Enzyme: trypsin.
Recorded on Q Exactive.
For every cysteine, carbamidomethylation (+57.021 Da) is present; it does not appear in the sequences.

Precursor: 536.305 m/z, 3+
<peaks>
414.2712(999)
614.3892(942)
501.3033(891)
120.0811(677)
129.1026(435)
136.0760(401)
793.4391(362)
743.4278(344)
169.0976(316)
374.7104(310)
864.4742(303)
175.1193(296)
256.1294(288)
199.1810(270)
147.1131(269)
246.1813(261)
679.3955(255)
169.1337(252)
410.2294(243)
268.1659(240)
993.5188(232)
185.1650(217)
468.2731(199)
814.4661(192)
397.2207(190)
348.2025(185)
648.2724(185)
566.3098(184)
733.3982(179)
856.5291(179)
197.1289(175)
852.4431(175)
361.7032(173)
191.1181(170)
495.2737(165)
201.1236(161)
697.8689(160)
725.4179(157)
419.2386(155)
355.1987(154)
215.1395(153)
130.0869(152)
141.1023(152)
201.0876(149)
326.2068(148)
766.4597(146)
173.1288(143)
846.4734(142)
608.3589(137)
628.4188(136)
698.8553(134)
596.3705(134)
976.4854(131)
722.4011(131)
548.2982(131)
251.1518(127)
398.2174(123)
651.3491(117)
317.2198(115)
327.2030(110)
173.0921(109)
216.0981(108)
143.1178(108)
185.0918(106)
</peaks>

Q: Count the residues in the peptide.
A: Number of residues: 15.

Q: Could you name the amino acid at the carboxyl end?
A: K (lysine).

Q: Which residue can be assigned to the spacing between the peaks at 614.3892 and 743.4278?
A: The gap equals 129.0386 and corresponds to glutamate (E), which has a residue mass of 129.0426.

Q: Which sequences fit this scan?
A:
* APLHFLNAEISPAVK (confident, 99%)

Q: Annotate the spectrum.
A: F immonium 120.0811; y1-H2O 129.1026; y1-NH3 130.0869; a2 141.1023; y1 147.1131; b2 169.0976; internal AE-CO 173.0921; internal IS-CO 173.1288; internal SP 185.0918; internal AE 201.0876; internal IS 201.1236; y2 246.1813; y5++ 251.1518; internal SPA 256.1294; internal PAV 268.1659; y3 317.2198; internal PLH 348.2025; internal SPAV 355.1987; b7++ 397.2207; internal LHF 398.2174; y4 414.2712; b4 419.2386; internal PLHF 495.2737; y5 501.3033; b5-H2O 548.2982; b5 566.3098; y6-H2O 596.3705; internal PLHFL 608.3589; y6 614.3892; b6 679.3955; internal PLHFLN 722.4011; y7-H2O 725.4179; y7 743.4278; b7 793.4391; y8 814.4661; b8-H2O 846.4734; b8 864.4742; b9-NH3 976.4854; b9 993.5188

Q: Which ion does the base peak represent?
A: m/z 414.2712 is due to y4, that is, the last 4 residues (PAVK), charge 1+.